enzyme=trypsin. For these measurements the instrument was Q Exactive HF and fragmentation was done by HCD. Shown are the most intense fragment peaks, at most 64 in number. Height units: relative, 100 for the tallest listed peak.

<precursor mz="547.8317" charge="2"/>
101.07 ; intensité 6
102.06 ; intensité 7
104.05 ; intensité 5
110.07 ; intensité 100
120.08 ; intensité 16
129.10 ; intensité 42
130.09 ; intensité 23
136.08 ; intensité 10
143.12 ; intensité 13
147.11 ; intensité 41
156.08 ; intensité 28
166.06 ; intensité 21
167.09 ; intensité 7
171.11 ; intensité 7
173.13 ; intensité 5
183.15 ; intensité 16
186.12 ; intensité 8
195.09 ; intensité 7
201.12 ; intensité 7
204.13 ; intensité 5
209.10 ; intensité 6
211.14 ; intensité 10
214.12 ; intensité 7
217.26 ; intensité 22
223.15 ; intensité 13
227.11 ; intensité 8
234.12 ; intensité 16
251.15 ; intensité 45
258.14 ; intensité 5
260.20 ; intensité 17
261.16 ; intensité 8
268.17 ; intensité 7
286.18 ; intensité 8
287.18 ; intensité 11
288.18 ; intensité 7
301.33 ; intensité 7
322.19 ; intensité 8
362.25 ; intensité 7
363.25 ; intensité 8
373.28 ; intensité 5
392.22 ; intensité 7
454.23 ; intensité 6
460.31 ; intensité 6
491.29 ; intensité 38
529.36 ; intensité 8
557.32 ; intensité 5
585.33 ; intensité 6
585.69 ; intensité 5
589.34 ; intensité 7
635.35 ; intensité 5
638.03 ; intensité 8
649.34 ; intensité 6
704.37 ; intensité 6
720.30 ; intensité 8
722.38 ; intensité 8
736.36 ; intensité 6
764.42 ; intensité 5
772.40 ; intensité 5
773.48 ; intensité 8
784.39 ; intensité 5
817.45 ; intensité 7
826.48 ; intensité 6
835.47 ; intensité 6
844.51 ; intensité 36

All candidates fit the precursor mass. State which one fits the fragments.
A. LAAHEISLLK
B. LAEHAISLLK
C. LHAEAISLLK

C (LHAEAISLLK). How many b and y ions match? 8 for A, 8 for B and 11 for C.

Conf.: near certain
Identified fragments:
- Imm-E, 102.06
- Imm-H, 110.07
- y1-H2O, 129.10
- y1-NH3, 130.09
- y1, 147.11
- int. IS-CO, 173.13
- int. IS, 201.12
- int. HA, 209.10
- a2, 223.15
- b2, 251.15
- y2, 260.20
- b3, 322.19
- y4, 460.31
- y9++, 491.29
- b6, 635.35
- b7-H2O, 704.37
- b7, 722.38
- y7, 773.48
- b8-H2O, 817.45
- b8, 835.47
- y8, 844.51